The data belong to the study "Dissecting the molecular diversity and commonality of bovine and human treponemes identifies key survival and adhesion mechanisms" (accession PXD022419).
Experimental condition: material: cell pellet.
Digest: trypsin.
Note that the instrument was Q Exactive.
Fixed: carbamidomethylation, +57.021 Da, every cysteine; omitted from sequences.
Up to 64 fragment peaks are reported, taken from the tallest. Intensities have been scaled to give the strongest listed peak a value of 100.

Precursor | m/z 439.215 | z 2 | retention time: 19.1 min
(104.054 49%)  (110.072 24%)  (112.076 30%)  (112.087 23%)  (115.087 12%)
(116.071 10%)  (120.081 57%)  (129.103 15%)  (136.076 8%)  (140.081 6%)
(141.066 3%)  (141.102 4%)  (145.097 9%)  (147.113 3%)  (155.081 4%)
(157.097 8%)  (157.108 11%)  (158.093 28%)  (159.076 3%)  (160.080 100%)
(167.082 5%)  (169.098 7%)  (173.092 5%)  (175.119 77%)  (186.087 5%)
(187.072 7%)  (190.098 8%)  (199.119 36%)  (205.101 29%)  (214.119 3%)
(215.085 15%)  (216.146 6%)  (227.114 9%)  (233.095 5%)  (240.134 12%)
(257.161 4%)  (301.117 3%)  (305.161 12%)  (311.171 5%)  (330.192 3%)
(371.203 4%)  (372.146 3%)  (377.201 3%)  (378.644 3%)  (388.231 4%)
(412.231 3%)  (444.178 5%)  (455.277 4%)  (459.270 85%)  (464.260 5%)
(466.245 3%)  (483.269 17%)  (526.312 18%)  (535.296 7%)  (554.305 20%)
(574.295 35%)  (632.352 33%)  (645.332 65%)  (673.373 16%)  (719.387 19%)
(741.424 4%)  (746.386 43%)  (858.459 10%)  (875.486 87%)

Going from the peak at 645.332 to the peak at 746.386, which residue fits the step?
With a residue mass of 101.048, threonine (T) matches the gap of 101.054.

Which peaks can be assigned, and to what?
175.119 y1 +R; 388.231 y3 +NV; 459.270 y4 +A; 574.295 y5 +D; 645.332 y6 +A; 746.386 y7 +T; 233.095 b2 +MT; 157.108 y1-18; 158.093 y1-17; 257.161 y2-17; 371.203 y3-17; 215.085 b2-18; 205.101 a2; 301.117 internal DAN; 104.054 imm. M; 112.087 imm. R-17

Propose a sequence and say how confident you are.
MTADANVR (0.99)
Probably mixed in: RSPAAAFR, charge 2, m/z 438.25; its peaks: 412.231 b4; 464.260 y4; 483.269 b5; 535.296 y5; 554.305 b6; 632.352 y6; 719.387 y7